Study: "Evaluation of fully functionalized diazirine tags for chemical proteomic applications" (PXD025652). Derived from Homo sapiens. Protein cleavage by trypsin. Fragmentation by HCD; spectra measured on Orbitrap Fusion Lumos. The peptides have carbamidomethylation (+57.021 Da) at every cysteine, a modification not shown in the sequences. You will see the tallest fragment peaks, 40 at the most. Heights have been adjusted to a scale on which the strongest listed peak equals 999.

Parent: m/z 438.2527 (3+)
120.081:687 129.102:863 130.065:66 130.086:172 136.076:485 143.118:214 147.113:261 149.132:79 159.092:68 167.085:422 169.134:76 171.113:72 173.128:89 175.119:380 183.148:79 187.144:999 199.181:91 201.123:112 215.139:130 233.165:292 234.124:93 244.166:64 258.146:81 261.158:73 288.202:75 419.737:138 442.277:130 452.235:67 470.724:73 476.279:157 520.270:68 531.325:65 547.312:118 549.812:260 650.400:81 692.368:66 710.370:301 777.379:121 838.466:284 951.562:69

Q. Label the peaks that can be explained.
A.
- immonium F, 120.08
- y1-H2O, 129.10
- y1-NH3, 130.09
- immonium Y, 136.08
- y1, 147.11
- int SI-CO, 173.13
- a2, 187.14
- int SI, 201.12
- b2, 215.14
- int IF-CO, 233.17
- y2-H2O, 258.15
- int IF, 261.16
- y7²⁺, 419.74
- y5, 547.31
- y9²⁺, 549.81
- y6, 710.37
- y7, 838.47

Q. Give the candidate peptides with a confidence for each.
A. TIFLKYASIEK
Est. probability: 99%

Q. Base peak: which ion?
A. mz=187.144; ion=a2; description=the first 2 residues (TI), charge 1+, minus CO

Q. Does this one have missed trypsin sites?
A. 1, located after K5.

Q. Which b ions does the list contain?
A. b2.

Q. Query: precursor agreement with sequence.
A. Theoretical m/z = 438.2552, thus error = -5.8 ppm.